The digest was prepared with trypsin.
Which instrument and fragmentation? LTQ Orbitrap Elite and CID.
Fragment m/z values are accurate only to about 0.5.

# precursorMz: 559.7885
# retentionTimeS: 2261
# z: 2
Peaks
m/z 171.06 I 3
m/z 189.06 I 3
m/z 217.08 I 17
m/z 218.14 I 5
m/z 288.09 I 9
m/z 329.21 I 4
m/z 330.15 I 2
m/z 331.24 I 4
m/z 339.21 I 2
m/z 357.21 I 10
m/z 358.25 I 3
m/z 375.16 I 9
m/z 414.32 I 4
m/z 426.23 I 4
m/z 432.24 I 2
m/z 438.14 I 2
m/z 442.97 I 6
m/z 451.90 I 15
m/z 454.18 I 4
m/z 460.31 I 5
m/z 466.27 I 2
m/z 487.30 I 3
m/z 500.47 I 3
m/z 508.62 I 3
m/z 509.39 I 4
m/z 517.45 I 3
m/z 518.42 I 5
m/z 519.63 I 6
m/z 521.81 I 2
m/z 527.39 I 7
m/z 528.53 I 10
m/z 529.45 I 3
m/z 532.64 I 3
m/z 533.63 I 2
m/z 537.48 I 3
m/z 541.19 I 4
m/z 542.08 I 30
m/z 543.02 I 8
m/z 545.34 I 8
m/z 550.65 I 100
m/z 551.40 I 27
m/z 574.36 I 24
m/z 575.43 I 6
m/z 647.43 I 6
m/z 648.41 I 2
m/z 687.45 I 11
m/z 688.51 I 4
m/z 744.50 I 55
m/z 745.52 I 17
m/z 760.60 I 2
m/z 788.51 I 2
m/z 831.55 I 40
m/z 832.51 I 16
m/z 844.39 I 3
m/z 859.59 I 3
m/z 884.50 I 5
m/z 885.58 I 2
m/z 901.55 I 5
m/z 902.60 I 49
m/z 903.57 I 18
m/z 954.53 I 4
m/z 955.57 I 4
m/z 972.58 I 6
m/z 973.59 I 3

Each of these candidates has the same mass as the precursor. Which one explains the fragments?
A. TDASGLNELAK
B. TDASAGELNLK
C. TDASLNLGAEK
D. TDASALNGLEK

Candidate A. The number of matched b and y ions is 18 for A, 12 for B, 10 for C and 9 for D.

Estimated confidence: 99%
Interpreted peaks: precursor-H2O++ at 550.65 | y7+ at 744.50 | y9+ at 902.60 | y8+ at 831.55 | y5+ at 574.36 | y9+ iso1 at 903.57 | y7+ iso1 at 745.52 | b2+ at 217.08 | y8+ iso1 at 832.51 | y9++ at 451.90 | y6+ at 687.45 | b4-H2O+ at 357.21 | b3+ at 288.09 | b4+ at 375.16 | b6+ at 545.34 | b6-H2O+ at 527.39 | b10+ at 972.58 | y5+ iso1 at 575.43 | b9+ at 901.55 | y4+ at 460.31 | y6+ iso1 at 688.51 | b10-H2O+ at 954.53 | y3+ at 331.24 | b5-H2O+ at 414.32 | a2+ at 189.06 | b10+ iso1 at 973.59 | b4-H2O+ iso1 at 358.25 | b5+ at 432.24 | b8+ at 788.51